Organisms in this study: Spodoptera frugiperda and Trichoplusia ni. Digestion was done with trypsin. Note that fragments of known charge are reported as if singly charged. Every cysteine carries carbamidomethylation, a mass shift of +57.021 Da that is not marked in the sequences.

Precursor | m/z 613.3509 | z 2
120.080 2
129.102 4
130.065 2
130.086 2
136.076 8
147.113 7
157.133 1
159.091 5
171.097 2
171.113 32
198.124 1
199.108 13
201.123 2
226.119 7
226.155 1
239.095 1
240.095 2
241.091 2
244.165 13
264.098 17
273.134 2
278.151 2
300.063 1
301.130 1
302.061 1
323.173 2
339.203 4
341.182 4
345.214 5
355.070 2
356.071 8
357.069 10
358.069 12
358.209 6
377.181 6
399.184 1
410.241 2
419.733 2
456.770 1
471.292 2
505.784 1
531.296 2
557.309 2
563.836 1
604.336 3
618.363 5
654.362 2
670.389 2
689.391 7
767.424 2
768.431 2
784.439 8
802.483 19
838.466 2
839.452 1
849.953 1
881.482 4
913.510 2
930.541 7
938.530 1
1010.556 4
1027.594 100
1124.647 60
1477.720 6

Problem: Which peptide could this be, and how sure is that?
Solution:
- TPPQLAFLNPK, probability 99%

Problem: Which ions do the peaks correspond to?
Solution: 120.08 immonium F, 129.10 y1-H2O, 130.09 y1-NH3, 147.11 y1, 171.11 a2, 198.12 int. PQ-CO, 199.11 b2, 226.12 int. PQ, 226.16 y2-H2O, 244.17 y2, 278.15 b3-H2O, 323.17 int. PPQ, 339.20 int. PQL, 341.18 y3-NH3, 358.21 y3, 410.24 int. PQLA, 471.29 y4, 505.78 y9-NH3++, 557.31 int. PQLAF, 618.36 y5, 654.36 int. PPQLAF, 670.39 int. PQLAFL, 802.48 y7, 913.51 y8-NH3, 930.54 y8, 1027.59 y9, 1124.65 y10